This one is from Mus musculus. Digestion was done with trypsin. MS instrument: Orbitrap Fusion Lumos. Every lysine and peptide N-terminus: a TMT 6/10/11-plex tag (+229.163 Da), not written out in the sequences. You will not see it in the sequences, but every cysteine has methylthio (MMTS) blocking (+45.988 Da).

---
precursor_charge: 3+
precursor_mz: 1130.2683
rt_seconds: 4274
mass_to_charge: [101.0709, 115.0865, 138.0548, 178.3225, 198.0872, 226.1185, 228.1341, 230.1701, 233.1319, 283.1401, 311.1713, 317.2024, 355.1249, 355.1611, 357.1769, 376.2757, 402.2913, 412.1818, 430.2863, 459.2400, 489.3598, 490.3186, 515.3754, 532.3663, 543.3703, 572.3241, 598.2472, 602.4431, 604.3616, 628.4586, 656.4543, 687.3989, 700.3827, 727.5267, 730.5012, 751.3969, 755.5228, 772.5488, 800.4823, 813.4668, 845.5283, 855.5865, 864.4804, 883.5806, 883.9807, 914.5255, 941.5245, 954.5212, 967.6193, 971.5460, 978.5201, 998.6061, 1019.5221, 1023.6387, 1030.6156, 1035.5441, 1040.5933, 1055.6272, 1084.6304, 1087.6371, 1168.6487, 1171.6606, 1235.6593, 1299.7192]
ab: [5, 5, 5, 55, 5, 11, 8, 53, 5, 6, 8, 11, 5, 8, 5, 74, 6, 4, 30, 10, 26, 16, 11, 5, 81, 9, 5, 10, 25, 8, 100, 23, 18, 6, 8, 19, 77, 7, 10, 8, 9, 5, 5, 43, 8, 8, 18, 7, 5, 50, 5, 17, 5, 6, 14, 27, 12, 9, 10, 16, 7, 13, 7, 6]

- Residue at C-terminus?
  K (lysine).

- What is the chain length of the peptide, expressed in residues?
  It contains 26 residues.

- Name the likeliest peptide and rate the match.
  SLLIVQMGPQEENLMIQSIGNIM[Oxidation]NNK, 99%

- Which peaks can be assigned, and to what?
    101.07 imm. Q
  226.12 internal PQ
  228.13 internal VQ
  230.17 whole tag
  283.14 internal GPQ
  317.20 b1
  355.16 internal PQE
  357.18 internal ENL
  376.28 y1
  402.29 a2
  412.18 internal GPQE
  430.29 b2
  490.32 y2
  515.38 a3
  543.37 b3
  598.25 internal PQEEN
  604.36 y3
  628.46 a4
  656.45 b4
  687.40 y4-64
  727.53 a5
  751.40 y4
  755.52 b5
  800.48 y5-64
  855.59 a6
  864.48 y5
  883.58 b6
  914.53 y6-64
  971.55 y7-64
  978.52 y6
  1035.54 y7
  1084.63 y8-64
  1171.66 y9-64
  1235.66 y9
  1299.72 y10-64

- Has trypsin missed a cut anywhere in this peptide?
  Missed sites: 0.

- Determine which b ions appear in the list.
  b1, b2, b3, b4, b5 and b6.

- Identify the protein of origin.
  Ryanodine receptor 1 (Ryr1, E9PZQ0), residues 2165 to 2190.